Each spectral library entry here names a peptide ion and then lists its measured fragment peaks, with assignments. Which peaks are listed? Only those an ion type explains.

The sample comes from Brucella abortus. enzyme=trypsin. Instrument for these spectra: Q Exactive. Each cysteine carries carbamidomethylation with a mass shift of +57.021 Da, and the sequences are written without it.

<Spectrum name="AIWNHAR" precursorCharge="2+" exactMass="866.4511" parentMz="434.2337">
<MZ>157.134 159.092 175.119 185.129 209.103 240.618 246.157 249.133 252.110 301.129 333.661 342.173 366.190 383.216 398.714 438.189 480.232 497.259 509.227 666.311 683.339 796.420</MZ>
<relInt>61 42 15 6 3 1 10 1 3 1 28 13 4 19 4 4 7 43 3 12 100 3</relInt>
<ion>"a2" "W immonium" "y1" "b2" "internal HA" "y4-NH3²⁺" "y2" "y4²⁺" "internal NH" "internal WN" "y5-NH3²⁺" "y5²⁺" "y3-NH3" "y3" "y6²⁺" "internal WNH" "y4-NH3" "y4" "internal WNHA" "y5-NH3" "y5" "y6"</ion>
</Spectrum>
Conf.: 99%